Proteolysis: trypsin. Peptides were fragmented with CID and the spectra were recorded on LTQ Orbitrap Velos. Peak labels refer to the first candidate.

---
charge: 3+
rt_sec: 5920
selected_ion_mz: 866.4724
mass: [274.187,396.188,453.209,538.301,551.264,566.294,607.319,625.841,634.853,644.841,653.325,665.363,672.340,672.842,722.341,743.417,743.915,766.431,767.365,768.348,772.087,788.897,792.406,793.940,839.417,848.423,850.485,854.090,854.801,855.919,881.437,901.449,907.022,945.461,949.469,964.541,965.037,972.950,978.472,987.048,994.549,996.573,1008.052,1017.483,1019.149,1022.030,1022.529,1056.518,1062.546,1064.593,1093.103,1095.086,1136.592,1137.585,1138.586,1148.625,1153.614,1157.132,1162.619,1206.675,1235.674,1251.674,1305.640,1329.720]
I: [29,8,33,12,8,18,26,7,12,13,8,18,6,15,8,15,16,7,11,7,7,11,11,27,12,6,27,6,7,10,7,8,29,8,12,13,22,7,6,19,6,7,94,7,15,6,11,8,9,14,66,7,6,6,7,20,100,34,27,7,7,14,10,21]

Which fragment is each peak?
b22-H2O++ = 1153.614, y18++ = 1008.052, y20++ = 1093.103, y21++ = 1157.132, b5-NH3+ = 453.209, y16++ = 907.022, y2+ = 274.187, b22++ = 1162.619, y14++ = 793.940, y15++ = 850.485, y5+ = 607.319, y17++ iso1 = 965.037, y12+ = 1329.720, y21-NH3++ = 1148.625, b19-H2O++ = 987.048, b6-NH3+ = 566.294, y12++ = 665.363, y13++ iso1 = 743.915, y13++ = 743.417, b12-NH3+ = 1251.674, y19++ = 1064.593, y17++ = 964.541, b12++ = 634.853, y8+ = 949.469, b8-H2O+ = 767.365, y9+ = 1062.546, y6+ = 722.341, b4-NH3+ = 396.188, b7-NH3+ = 653.325, b9-NH3+ = 881.437, b8-NH3+ = 768.348, y22++ = 1206.675, b12-H2O++ = 625.841

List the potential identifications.
1) QGVQGISDIITRPGLINLDFADVR, 99%

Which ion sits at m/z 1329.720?
m/z 1329.720 = y12+; the last 12 residues (PGLINLDFADVR), charge 1+.

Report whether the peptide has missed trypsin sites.
Count: 0.

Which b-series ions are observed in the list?
b12 and b22.